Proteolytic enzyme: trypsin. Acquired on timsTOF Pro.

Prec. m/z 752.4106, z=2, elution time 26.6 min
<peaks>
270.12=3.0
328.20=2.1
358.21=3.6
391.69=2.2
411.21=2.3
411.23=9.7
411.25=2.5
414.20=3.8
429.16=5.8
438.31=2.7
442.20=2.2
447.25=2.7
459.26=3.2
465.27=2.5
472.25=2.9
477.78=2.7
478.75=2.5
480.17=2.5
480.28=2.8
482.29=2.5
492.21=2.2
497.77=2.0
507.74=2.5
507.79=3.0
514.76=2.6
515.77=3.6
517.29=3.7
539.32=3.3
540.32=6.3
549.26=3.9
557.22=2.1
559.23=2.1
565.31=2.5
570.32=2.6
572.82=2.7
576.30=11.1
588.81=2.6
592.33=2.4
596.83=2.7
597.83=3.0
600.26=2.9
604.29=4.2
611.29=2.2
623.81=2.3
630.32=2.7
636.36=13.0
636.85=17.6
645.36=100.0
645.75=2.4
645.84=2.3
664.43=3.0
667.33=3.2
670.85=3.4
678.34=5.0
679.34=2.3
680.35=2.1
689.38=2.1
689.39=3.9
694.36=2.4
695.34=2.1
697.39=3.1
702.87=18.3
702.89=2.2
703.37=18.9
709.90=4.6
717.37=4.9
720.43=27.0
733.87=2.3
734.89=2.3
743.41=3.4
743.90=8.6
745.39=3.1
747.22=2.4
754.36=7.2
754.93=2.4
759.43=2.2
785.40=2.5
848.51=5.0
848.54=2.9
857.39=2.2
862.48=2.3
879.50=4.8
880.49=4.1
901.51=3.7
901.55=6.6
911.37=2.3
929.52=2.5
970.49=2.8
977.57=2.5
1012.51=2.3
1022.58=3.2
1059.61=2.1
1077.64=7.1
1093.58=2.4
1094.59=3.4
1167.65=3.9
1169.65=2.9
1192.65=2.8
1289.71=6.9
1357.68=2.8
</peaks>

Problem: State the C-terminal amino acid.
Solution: It is lysine (K).

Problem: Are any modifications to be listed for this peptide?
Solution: No.

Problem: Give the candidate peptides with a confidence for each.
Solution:
1. VDPDTQKPLVYTK [very strong]

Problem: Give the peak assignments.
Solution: 411.23: y3; 720.43: y6; 848.51: y7; 1077.64: y9; 539.32: y9^2; 1192.65: y10; 596.83: y10^2; 1289.71: y11; 645.36: y11^2; 702.87: y12^2; 497.77: b9^2; 1093.58: b10; 1357.68: b12; 480.28: y8-NH3^2; 1059.61: y9-H2O; 636.36: y11-H2O^2; 636.85: y11-NH3^2; 694.36: y12-NH3^2; 670.85: b12-NH3^2; 743.41: precursor-H2O^2; 743.90: precursor-NH3^2; 358.21: int. TQK; 429.16: int. DPDT; 438.31: int. KPLV; 442.20: int. PDTQ; 703.37: y12^2 M+1

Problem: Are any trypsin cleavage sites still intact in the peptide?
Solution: It has none.

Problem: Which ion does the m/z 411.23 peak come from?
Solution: m/z 411.23 represents y3, namely the last 3 residues (YTK), charge 1+.

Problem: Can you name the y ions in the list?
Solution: y3, y6, y7, y9, y10, y11 and y12.